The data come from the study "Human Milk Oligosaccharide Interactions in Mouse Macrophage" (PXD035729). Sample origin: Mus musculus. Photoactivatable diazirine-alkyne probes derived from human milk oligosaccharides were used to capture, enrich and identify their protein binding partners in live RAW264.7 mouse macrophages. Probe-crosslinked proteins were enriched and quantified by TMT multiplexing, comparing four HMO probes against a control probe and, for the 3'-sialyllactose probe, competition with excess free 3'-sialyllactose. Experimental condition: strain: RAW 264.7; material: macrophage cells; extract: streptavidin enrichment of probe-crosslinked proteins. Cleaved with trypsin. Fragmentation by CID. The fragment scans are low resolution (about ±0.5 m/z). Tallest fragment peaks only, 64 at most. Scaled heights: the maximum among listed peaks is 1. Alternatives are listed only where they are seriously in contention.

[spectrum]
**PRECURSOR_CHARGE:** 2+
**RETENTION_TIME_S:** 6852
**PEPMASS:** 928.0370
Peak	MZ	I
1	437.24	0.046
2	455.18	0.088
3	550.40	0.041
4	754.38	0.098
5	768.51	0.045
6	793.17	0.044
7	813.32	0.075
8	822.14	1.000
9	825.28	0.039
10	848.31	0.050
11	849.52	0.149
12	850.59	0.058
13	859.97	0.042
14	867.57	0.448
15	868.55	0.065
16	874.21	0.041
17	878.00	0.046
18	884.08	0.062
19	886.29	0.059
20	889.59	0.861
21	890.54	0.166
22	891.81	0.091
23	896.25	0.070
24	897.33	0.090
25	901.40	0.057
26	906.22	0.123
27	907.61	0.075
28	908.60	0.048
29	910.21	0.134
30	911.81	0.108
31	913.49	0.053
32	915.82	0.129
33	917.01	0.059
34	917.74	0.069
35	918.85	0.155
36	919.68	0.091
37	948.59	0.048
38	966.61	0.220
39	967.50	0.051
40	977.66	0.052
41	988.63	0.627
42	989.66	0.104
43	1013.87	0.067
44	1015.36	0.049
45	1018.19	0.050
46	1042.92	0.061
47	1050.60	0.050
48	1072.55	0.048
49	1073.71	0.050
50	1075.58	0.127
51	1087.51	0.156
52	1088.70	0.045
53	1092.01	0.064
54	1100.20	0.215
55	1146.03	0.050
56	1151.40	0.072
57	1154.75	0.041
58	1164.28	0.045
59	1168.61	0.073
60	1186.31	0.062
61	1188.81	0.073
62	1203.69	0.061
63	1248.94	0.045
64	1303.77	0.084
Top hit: LVPELDTVVPLESSK(tmt)
Estimated probability: 99%
Backbone bonds with an ion: 7 of 14; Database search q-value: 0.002; From protein: Propionyl-CoA carboxylase beta chain, mitochondrial (Pccb, Q99MN9); Residues: 300-314; Protein's organism: Mus musculus; Order taken from the database: L1-V2, P3-L5, P10-E12, S13-K15
Fragment annotation:
550.40: y3
768.51: b7
822.14: y13²⁺
849.52: b8-H2O
850.59: b8-H2O M+1
867.57: b8
868.55: b8 M+1
889.59: y6
890.54: y6 M+1
918.85: parent-H2O²⁺
948.59: b9-H2O
966.61: b9
967.50: b9 M+1
988.63: y7
989.66: y7 M+1
1188.81: y9
1303.77: y10